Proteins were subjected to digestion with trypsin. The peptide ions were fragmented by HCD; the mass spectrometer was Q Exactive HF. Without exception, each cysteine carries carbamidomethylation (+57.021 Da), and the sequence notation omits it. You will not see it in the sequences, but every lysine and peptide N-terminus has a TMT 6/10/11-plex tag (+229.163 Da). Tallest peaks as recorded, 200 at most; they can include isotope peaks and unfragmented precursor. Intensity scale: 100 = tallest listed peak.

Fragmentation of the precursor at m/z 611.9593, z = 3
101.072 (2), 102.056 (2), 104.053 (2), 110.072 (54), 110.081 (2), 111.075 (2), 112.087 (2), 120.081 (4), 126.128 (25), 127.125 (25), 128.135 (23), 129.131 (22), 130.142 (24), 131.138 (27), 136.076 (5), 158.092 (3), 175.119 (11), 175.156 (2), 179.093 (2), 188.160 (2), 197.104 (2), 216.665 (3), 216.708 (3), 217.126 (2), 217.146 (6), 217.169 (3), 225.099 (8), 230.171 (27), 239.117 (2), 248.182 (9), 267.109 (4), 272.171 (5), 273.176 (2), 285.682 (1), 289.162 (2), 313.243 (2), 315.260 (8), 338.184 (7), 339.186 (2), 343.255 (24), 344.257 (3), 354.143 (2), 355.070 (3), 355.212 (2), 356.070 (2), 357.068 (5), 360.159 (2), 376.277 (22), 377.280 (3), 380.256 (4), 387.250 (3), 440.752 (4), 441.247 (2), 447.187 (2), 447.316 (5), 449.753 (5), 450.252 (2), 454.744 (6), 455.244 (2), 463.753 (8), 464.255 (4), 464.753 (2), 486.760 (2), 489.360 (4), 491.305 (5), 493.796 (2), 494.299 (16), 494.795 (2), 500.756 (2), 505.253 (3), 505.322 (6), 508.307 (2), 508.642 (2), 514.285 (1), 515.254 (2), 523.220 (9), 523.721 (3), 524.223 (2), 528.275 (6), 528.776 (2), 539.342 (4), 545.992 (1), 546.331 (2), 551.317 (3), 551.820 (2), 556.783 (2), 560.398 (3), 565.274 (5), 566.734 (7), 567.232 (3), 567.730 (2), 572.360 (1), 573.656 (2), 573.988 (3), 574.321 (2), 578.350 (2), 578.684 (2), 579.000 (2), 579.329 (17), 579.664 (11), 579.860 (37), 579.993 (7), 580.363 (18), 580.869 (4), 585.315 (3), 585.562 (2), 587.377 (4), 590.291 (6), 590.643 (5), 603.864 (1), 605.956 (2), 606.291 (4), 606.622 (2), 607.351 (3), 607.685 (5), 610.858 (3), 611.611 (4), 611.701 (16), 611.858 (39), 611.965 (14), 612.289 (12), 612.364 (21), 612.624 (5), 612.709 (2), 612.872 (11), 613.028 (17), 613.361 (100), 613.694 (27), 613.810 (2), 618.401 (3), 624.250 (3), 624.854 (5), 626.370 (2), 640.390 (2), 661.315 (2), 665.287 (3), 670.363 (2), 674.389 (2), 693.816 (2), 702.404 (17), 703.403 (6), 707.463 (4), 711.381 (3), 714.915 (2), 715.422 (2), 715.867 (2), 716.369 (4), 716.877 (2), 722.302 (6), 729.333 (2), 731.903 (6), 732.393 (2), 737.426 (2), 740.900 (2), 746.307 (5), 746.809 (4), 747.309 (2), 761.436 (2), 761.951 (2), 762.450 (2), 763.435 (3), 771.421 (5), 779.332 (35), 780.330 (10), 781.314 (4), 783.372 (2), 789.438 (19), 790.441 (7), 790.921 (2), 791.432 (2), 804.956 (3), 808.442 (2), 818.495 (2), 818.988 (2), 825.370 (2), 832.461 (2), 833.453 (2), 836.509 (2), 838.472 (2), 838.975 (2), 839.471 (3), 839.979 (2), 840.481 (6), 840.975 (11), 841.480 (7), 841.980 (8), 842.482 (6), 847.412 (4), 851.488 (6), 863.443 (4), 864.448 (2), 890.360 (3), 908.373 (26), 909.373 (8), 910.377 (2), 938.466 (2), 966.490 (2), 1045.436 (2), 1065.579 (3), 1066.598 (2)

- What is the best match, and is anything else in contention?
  {"IPFN[Deamidated]SHEGGCGAAMR": 0.99}

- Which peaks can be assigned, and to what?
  {"110.072": "immonium H", "779.332": "y8", "131.138": "reporter ion", "230.171": "whole tag", "908.373": "y9", "126.128": "reporter ion", "127.125": "reporter ion", "130.142": "reporter ion", "343.255": "b1", "128.135": "reporter ion", "129.131": "reporter ion", "789.438": "b5", "702.404": "b4", "175.119": "y1", "780.330": "y8 iso1", "523.220": "y10++", "909.373": "y9 iso1", "225.099": "internal SH", "315.260": "a1", "463.753": "b6++", "790.441": "b5 iso1", "566.734": "y11++", "722.302": "y7", "703.403": "b4 iso1", "454.744": "b6-H2O++", "528.275": "b7++", "746.307": "y14++", "771.421": "b5-H2O", "120.081": "immonium F", "587.377": "b3", "267.109": "internal HE", "746.809": "y14++ iso1", "606.291": "precursor-H2O+++ iso1", "464.255": "b6++ iso1", "665.287": "y6", "890.360": "y9-H2O", "505.253": "y5", "344.257": "b1 iso1", "567.232": "y11++ iso1", "624.250": "y12++", "523.721": "y10++ iso1", "158.092": "y1-NH3", "447.187": "internal PFN[Deamidated]S", "111.075": "immonium H iso1", "761.436": "a5", "910.377": "y9 iso2", "354.143": "internal SHE", "528.776": "b7++ iso1", "605.956": "precursor-H2O+++", "360.159": "internal PFN[Deamidated]", "524.223": "y10++ iso2", "102.056": "immonium E", "455.244": "b6-H2O++ iso1", "112.087": "immonium R-NH3", "606.622": "precursor-H2O+++ iso2", "197.104": "internal SH-CO", "104.053": "immonium M", "693.816": "b11++", "1045.436": "y10", "747.309": "y14++ iso2", "567.730": "y11++ iso2", "464.753": "b6++ iso2", "239.117": "internal HE-CO", "556.783": "b8++", "729.333": "b12++"}